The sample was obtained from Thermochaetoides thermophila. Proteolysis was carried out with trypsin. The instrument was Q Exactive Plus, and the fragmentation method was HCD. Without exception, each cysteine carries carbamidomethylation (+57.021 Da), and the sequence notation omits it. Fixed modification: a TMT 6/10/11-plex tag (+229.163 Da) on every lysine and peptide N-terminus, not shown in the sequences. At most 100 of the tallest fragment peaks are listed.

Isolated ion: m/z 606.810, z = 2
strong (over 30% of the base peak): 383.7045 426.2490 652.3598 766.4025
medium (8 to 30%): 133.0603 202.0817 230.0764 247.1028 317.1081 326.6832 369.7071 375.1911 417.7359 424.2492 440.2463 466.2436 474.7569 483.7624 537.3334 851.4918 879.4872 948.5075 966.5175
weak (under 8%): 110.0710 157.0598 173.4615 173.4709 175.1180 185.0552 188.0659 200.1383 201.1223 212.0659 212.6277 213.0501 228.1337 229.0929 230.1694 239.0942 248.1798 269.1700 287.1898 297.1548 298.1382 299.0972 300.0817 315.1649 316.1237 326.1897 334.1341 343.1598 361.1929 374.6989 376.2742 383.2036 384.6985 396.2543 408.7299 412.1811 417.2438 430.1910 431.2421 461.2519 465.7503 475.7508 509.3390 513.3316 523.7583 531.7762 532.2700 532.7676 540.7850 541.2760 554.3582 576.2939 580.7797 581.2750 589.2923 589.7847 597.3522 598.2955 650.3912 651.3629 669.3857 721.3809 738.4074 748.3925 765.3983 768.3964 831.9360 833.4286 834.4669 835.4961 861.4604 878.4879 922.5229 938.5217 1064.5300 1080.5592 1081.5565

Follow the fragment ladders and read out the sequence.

A precursor at m/z 606.810 with charge 2+ means a neutral mass of 1211.605 Da.

y ladder from the C-terminus, baseline water + proton = 19.018:
y1 133.0603: +114.0425 = N
y2 247.1028: +114.0425 = N
y3 334.1341: +87.0313 = S
MH+ minus the last y ion: 878.48 = unidentified residues

The b series goes from the N-terminus, and its starting value is a proton (1.007):
b1 287.1898: +286.1825 = G with the terminal +229.16
b2 424.2492: +137.0594 = H
b3 537.3334: +113.0842 = L/I
b4 652.3598: +115.0264 = D
b5 766.4025: +114.0427 = N
b6 879.4872: +113.0847 = L/I
b7 966.5175: +87.0303 = S
b8 1080.5592: +114.0417 = N
From the last b ion to the whole peptide (MH+ - H2O): 114.04 = N

GHLDNISNN is the matched peptide, and its calculated mass is 1211.610 Da. The masses do not tell L from I, so that choice is not read from the ladders.

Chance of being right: 99%
Peak labels:
110.0710 Imm-H
133.0603 y1
200.1383 int(NI-CO)
201.1223 int(IS)
202.0817 int(SN)
228.1337 int(NI)
229.0929 y2-H2O
230.0764 y2-NH3
230.1694 tag ion
247.1028 y2
287.1898 b1
297.1548 int(NIS-H2O)
315.1649 int(NIS)
316.1237 y3-H2O
317.1081 y3-NH3
326.6832 b4++
334.1341 y3
343.1598 int(LDN)
374.6989 b5-H2O++
375.1911 b5-NH3++
383.7045 b5++
396.2543 a2
424.2492 b2
430.1910 y4-NH3
431.2421 b6-H2O++
440.2463 b6++
474.7569 b7-H2O++
483.7624 b7++
509.3390 a3
531.7762 b8-H2O++
532.2700 b8-NH3++
532.7676 b8-NH3++ isotope
537.3334 b3
540.7850 b8++
598.2955 precursor-NH3++
652.3598 b4
738.4074 a5
748.3925 b5-H2O
766.4025 b5
851.4918 a6
879.4872 b6
938.5217 a7
948.5075 b7-H2O
966.5175 b7
1080.5592 b8
1081.5565 b8 isotope